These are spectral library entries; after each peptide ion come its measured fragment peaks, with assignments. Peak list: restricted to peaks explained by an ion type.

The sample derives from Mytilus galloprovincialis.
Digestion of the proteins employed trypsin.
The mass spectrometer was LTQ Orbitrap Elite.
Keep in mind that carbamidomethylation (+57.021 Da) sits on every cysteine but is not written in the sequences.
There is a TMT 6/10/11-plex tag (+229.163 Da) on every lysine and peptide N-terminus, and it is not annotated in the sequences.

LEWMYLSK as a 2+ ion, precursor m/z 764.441
952.4842 0.13 = b5
924.4882 0.07 = a5
870.5002 0.08 = y5
789.4196 0.27 = b4
761.4263 0.07 = a4
739.4595 0.12 = y4
658.3798 0.28 = b3
630.3840 0.14 = a3
576.3949 0.14 = y3
481.1904 0.02 = internal-WMY
472.2992 0.43 = b2
463.3098 0.16 = y2
447.1710 0.03 = internal-EWM
444.3045 0.12 = a2
376.2777 0.13 = y1
343.2561 0.21 = b1
315.2611 0.21 = a1
230.1716 1.00 = whole tag
159.0928 0.07 = imm(W)
136.0763 0.05 = imm(Y)
Certainty: almost certain, 99%

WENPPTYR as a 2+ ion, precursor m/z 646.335
876.4225 0.08 = y7
747.3788 0.17 = y6
730.3483 0.10 = y6-NH3
659.3348 0.59 = b3
633.3352 0.43 = y5
631.3419 0.15 = a3
616.3087 0.37 = y5-NH3
545.2919 0.32 = b2
536.2819 0.09 = y4
519.2560 0.10 = y4-NH3
517.2983 0.11 = a2
459.2228 0.04 = internal-PPTY
416.2505 0.12 = b1
388.2543 0.12 = a1
321.1554 0.08 = y2-NH3
296.1603 0.11 = internal-PPT
278.1508 0.06 = internal-PPT-H2O
230.1702 1.00 = whole tag
175.1187 0.34 = y1
158.0924 0.10 = y1-NH3
136.0757 0.20 = imm(Y)
112.0870 0.05 = imm(R-NH3)
Certainty: almost certain, 99%

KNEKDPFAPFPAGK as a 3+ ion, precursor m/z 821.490
1302.7867 0.11 = b5
1160.6611 0.23 = y9
845.5062 0.51 = y6
830.5129 0.21 = b3
748.4538 0.13 = y5
651.9014 0.25 = b5(2+)
601.3873 1.00 = y4
504.3337 0.18 = y3
433.2982 0.25 = y2
376.2759 0.18 = y1
230.1699 0.87 = whole tag
120.0804 0.36 = imm(F)
Certainty: almost certain, 99%

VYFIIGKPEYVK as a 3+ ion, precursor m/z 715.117
1278.7854 0.04 = y7
922.5646 0.06 = b6
864.5074 0.45 = y5
767.4513 0.03 = y4
752.4589 0.27 = b4
724.4647 0.06 = a4
696.4343 0.03 = y8(2+)
641.4562 0.02 = internal-IIGK
639.8992 0.03 = y7(2+)
639.3735 0.34 = b3
638.4114 0.09 = y3
528.3744 0.04 = internal-IGK
492.3046 0.27 = b2
475.3471 0.09 = y2
464.3091 0.03 = a2
424.2252 0.04 = internal-YFI
390.1677 0.07 = internal-PEY
376.2781 0.20 = y1
329.2408 0.27 = b1
301.2458 0.26 = a1
230.1718 1.00 = whole tag
136.0765 0.09 = imm(Y)
120.0812 0.05 = imm(F)
Certainty: almost certain, 99%

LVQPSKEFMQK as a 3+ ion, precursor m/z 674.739
1452.8196 0.18 = y8
911.4825 0.07 = y5
840.4772 0.02 = y10(2+)
782.4398 0.13 = y4
754.4578 0.02 = b5
635.3743 0.09 = y3
570.3813 0.24 = b3
542.3868 0.07 = a3
504.3336 0.13 = y2
442.3218 0.24 = b2
414.3273 0.05 = a2
376.2753 0.13 = y1
343.2538 0.36 = b1
315.2589 0.24 = a1
230.1699 1.00 = whole tag
Certainty: almost certain, 99%